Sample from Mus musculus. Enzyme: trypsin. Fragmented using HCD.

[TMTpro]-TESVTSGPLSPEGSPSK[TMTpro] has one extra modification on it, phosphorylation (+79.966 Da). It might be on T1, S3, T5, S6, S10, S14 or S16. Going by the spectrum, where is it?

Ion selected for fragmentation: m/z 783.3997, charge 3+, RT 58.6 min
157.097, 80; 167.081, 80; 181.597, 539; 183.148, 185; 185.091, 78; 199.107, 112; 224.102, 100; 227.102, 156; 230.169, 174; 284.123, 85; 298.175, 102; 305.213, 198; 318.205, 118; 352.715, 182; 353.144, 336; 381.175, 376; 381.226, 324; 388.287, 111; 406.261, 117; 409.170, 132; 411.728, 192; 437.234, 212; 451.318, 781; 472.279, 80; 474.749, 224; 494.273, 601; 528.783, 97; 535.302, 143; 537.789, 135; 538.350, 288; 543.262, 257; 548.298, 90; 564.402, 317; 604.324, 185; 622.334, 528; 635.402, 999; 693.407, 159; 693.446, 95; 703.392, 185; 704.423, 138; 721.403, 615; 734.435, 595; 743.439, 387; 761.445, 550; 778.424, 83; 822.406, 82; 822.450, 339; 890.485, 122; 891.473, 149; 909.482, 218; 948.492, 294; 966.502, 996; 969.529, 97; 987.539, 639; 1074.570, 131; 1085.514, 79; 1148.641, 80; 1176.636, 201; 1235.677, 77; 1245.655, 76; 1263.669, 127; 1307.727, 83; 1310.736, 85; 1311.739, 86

Judged by y(3) 2+ at 318.205, y(2) at 538.350 and y(3) at 635.402, the fit is to S14 and not to S16. It is S14, and not S10, that fits y(7) 2+ at 543.262, y(7) at 1085.514 and b(10) at 1263.669. y(7) 2+ at 543.262, b(6) at 909.482 and b(7) at 966.502: consistent with S14, not with S6. The site is S14: [TMTpro]-TESVTSGPLSPEGS[Phospho]PSK[TMTpro].

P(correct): 99%
Matched peaks: [(157.097, "internal SP-CO"), (167.081, "internal SP-H2O"), (185.091, "internal SP"), (199.107, "internal PE-CO"), (227.102, "internal PE"), (284.123, "internal PEG"), (298.175, "internal PLS"), (305.213, "intact tag"), (318.205, "y(3) 2+"), (352.715, "y(4)-H3PO4 2+"), (381.226, "y(5)-H3PO4 2+"), (406.261, "b(1)"), (451.318, "y(1)"), (494.273, "y(7)-H3PO4 2+"), (535.302, "b(2)"), (537.789, "y(8)-H3PO4 2+"), (538.350, "y(2)"), (543.262, "y(7) 2+"), (604.324, "b(3)-H2O"), (622.334, "b(3)"), (635.402, "y(3)"), (693.407, "a(4)"), (703.392, "b(4)-H2O"), (704.423, "y(4)-H3PO4"), (721.403, "b(4)"), (761.445, "y(5)-H3PO4"), (822.450, "b(5)"), (890.485, "y(6)-H3PO4"), (891.473, "b(6)-H2O"), (909.482, "b(6)"), (948.492, "b(7)-H2O"), (966.502, "b(7)"), (987.539, "y(7)-H3PO4"), (1074.570, "y(8)-H3PO4"), (1085.514, "y(7)"), (1148.641, "a(9)"), (1176.636, "b(9)"), (1235.677, "a(10)"), (1245.655, "b(10)-H2O"), (1263.669, "b(10)")]